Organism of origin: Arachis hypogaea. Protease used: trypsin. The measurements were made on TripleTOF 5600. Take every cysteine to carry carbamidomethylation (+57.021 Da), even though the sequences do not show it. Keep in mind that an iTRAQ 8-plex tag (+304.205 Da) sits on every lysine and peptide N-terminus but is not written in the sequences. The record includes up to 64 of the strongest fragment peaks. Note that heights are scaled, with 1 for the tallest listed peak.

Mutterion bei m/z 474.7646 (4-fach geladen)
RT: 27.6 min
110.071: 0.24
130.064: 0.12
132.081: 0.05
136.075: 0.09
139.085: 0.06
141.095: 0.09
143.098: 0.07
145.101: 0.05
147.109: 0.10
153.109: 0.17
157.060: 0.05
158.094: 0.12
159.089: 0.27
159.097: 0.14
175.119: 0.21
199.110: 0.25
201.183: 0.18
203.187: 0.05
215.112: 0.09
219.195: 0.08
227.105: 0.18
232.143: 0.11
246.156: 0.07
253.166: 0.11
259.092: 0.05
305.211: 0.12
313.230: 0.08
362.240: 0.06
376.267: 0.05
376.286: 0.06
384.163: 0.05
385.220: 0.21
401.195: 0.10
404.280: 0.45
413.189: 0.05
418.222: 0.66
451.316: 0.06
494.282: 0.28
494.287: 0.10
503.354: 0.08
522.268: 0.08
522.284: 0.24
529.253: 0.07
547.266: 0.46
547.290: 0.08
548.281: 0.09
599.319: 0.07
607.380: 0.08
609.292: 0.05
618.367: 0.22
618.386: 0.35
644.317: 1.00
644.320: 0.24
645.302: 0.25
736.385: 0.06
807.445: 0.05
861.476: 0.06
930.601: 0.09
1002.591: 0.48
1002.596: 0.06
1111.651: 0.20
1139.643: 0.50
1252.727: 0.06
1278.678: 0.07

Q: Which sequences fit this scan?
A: VVDLRDHLPEWGR
Confidence: near certain

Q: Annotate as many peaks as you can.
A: y5 (644.317), y3 (418.222), b7 (1139.643), b6 (1002.591), y4 (547.266), b1 (404.280), int PE-CO (199.110), Imm-H (110.071), b3 (618.367), y1 (175.119), int DLR (385.220), a7 (1111.651), int PE (227.105), tag ion (305.211), y1-NH3 (158.094), y2 (232.143), y3-NH3 (401.195), y2-NH3 (215.112), b2 (503.354), y4-H2O (529.253), y10 (1278.678), b12++ (861.476), a1 (376.286), b8 (1252.727)

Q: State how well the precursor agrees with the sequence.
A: Calc. m/z 474.7653, error -1.4 ppm.

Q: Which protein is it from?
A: Legume lectin domain-containing protein (Ahy_A09g041438, A0A445BCR7), residues 229 to 241.

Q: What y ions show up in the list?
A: y1, y2, y3, y4, y5 and y10.